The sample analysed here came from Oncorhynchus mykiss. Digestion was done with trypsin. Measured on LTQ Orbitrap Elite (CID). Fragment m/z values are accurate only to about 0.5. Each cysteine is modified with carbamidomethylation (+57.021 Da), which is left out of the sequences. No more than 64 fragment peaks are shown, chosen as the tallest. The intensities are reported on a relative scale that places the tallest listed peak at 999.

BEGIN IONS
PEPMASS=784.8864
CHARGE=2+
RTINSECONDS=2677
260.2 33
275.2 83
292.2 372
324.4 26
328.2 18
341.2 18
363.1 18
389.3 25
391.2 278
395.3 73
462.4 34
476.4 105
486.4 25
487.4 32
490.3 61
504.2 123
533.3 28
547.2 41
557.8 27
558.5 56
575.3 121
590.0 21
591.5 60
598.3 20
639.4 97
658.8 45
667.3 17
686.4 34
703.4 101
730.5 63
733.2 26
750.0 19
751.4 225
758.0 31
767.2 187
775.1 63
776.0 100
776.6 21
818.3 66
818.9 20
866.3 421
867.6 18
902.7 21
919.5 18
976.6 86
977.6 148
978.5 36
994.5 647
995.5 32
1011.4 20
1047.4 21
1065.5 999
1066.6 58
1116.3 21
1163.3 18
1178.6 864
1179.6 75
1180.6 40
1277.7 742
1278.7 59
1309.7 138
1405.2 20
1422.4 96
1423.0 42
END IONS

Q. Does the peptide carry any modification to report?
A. Nope.

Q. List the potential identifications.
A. YQVLAQDCTTELK (very strong, 99%)

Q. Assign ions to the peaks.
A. 260.2 y_2 | 275.2 b_2-NH3 | 292.2 b_2 | 363.1 a_3 | 389.3 y_3 | 391.2 b_3 | 476.4 a_4 | 487.4 b_4-NH3 | 490.3 y_4 | 504.2 b_4 | 533.3 y_9²⁺ | 547.2 a_5 | 575.3 b_5 | 590.0 y_10²⁺ | 639.4 y_11²⁺ | 686.4 b_6-NH3 | 703.4 b_6 | 751.4 y_6 | 776.0 parent-H2O²⁺ | 818.3 b_7 | 866.3 y_7 | 994.5 y_8 | 995.5 y_8 iso1 | 1047.4 y_9-H2O | 1065.5 y_9 | 1066.6 y_9 iso1 | 1178.6 y_10 | 1179.6 y_10 iso1 | 1277.7 y_11 | 1278.7 y_11 iso1 | 1309.7 b_11